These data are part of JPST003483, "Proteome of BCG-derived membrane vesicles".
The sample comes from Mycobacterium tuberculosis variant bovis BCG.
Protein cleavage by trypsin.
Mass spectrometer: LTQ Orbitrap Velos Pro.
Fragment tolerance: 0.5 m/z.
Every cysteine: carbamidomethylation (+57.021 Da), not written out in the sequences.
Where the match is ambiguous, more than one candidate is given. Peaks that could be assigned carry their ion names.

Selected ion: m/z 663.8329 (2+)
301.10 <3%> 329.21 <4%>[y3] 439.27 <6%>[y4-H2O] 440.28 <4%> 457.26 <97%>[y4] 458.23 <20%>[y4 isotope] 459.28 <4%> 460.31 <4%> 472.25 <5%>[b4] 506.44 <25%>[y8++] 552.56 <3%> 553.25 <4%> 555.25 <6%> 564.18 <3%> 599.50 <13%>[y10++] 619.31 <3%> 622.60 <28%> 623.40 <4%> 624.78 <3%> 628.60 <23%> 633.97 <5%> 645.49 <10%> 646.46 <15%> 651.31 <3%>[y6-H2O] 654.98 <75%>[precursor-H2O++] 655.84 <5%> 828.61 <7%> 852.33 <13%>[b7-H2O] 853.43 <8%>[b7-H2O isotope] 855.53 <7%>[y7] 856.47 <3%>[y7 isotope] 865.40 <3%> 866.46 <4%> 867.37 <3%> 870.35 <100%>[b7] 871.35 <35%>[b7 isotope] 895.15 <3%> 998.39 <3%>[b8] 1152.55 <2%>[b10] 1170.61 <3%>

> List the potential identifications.
EADRWPDKPGR, probability 99%

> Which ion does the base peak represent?
The peak at m/z 870.35 belongs to b7, i.e. the first 7 residues (EADRWPD), charge 1+.

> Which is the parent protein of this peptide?
Probable M18 family aminopeptidase 2 (apeB, P9WHT1), residues 39 to 49.

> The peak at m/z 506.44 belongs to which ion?
The ion y8++ gives the peak at m/z 506.44; it corresponds to the last 8 residues (RWPDKPGR), charge 2+.

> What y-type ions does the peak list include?
y3, y4, y7, y8 and y10.